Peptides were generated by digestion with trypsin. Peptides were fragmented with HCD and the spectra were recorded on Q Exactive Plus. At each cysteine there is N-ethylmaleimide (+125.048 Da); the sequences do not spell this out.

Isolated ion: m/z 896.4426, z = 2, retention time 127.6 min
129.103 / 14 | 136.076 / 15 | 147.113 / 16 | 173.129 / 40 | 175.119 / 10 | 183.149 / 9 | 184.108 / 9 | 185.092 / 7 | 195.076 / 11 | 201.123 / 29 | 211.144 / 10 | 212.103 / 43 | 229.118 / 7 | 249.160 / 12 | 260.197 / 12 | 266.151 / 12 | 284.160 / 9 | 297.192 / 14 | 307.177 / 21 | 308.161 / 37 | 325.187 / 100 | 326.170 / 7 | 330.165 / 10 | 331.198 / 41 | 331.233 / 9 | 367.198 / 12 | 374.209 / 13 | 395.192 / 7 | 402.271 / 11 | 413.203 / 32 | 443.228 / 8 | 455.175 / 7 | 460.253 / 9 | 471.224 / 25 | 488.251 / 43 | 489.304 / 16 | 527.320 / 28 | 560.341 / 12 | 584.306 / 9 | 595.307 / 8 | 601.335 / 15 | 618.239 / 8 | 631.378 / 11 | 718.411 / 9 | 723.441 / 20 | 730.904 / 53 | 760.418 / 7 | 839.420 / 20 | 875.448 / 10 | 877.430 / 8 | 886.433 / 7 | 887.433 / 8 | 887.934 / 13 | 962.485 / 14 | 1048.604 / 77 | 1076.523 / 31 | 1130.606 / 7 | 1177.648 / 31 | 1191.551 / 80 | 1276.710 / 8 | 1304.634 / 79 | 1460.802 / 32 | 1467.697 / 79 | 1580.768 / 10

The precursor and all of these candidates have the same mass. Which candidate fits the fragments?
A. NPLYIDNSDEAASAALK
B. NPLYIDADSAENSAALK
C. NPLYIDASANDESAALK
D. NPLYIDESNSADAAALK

Result: A, NPLYIDNSDEAASAALK.

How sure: 99%
Assigned peaks: y1-H2O (129.103), immonium Y (136.076), y1 (147.113), PL-CO internal (183.149), a2 (184.108), b2-NH3 (195.076), PL internal (211.144), b2 (212.103), ID internal (229.118), y2 (260.197), a3 (297.192), b3-H2O (307.177), b3-NH3 (308.161), b3 (325.187), y3 (331.233), PLY internal (374.209), y4 (402.271), a4 (460.253), b4-NH3 (471.224), b4 (488.251), y5 (489.304), y6 (560.341), b5-NH3 (584.306), b5 (601.335), y7 (631.378), y8 (760.418), y16++ (839.420), y9 (875.448), prec-H2O++ (887.433), prec-NH3++ (887.934), y10 (962.485), y11 (1076.523), y12 (1191.551), y13 (1304.634), y14 (1467.697), y15 (1580.768)
Probably mixed in: TVEPSVEPVEPVPVPSK (2+, m/z 895.48): b2 (201.123), b3 (330.165), y3 (331.198), y5 (527.320), y7 (723.441), y10 (1048.604), y11 (1177.648), y12 (1276.710), y14 (1460.802)